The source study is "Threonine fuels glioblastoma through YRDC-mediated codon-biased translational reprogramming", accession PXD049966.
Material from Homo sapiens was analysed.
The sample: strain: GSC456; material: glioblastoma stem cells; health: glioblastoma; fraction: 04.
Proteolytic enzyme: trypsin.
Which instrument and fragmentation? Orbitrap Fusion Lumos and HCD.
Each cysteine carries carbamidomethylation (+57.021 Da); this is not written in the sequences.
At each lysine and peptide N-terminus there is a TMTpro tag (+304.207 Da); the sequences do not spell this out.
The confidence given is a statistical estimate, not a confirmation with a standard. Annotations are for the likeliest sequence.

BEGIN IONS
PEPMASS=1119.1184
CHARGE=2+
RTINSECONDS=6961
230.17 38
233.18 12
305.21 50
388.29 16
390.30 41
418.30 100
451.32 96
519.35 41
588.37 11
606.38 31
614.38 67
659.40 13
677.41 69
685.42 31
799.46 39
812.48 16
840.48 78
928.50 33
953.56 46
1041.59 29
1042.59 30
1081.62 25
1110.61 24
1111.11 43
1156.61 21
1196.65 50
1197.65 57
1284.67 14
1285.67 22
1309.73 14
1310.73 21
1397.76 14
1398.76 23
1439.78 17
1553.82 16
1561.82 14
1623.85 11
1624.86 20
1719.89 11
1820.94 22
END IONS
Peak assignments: 451.32 [y1 +K] | 614.38 [y2 +Y] | 685.42 [y3 +A] | 799.46 [y4 +N] | 928.50 [y5 +E] | 1041.59 [y6 +I] | 1156.61 [y7 +D] | 1284.67 [y8 +Q] | 1397.76 [y9 +L] | 418.30 [b1 +I] | 519.35 [b2 +T] | 606.38 [b3 +S] | 677.41 [b4 +A] | 840.48 [b5 +Y] | 953.56 [b6 +L] | 1081.62 [b7 +Q] | 1196.65 [b8 +D] | 1309.73 [b9 +I] | 1623.85 [b12 +ENA] | 588.37 [b3-H2O] | 659.40 [b4-H2O] | 390.30 [a1] | 812.48 [a5] | 1110.61 [precursor-NH3^2] | 305.21 [cleaved tag] | 1042.59 [y6+i] | 1111.11 [precursor-NH3^2+i] | 1197.65 [b8+i] | 1285.67 [y8+i] | 1310.73 [b9+i] | 1398.76 [y9+i] | 1624.86 [b12+i]
Candidate: ITSAYLQDIENAYK, high
Mods: only the fixed ones
Theoretical neutral mass: 2236.2236 Da
Matched intensity: 89%
Bond coverage: 13 of 13
Protein's organism: Homo sapiens
Measured neutral mass: 2236.222 Da
Order not fixed by the main ion series: none